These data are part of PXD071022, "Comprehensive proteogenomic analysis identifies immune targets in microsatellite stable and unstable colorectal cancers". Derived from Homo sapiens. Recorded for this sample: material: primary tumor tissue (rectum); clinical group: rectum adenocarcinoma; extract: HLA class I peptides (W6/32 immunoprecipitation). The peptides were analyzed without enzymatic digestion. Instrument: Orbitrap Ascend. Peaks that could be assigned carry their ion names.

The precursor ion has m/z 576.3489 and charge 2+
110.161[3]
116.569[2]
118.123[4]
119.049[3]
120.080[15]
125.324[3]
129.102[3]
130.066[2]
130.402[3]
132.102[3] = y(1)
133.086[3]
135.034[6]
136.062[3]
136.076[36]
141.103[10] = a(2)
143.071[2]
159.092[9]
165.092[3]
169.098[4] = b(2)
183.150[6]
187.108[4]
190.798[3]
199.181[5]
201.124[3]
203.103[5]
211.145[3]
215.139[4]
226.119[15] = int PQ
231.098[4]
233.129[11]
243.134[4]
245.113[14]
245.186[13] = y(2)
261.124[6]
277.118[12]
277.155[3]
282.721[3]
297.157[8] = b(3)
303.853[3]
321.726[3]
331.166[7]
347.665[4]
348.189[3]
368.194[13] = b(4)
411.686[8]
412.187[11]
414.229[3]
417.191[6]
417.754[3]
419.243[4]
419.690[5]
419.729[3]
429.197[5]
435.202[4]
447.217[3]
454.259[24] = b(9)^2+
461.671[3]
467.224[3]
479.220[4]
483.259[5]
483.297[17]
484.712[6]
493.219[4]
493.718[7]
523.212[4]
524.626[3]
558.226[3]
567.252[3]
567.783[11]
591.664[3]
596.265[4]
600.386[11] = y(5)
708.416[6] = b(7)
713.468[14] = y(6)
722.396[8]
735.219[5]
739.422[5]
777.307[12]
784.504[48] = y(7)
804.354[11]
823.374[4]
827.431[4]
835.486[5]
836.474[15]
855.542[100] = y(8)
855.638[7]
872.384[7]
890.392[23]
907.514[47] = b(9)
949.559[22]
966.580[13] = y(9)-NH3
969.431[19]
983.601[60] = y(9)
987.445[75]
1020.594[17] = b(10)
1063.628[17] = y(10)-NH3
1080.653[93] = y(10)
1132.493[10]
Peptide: APQAALRAQIL
Confidence in the match: 0.98
Could also be: -
Calculated monoisotopic mass: 1150.6822 Da
Error: +0.9 ppm
Intensity explained: 47%
Backbone bonds with an ion: 9 of 10
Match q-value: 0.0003
From protein: tRNA wybutosine-synthesizing protein 4 (LCMT2, O60294)
Protein positions: 76-86
Protein's organism: Homo sapiens
Precursor neutral mass: 1150.683 Da
Order not shown by the fragments: A8-Q9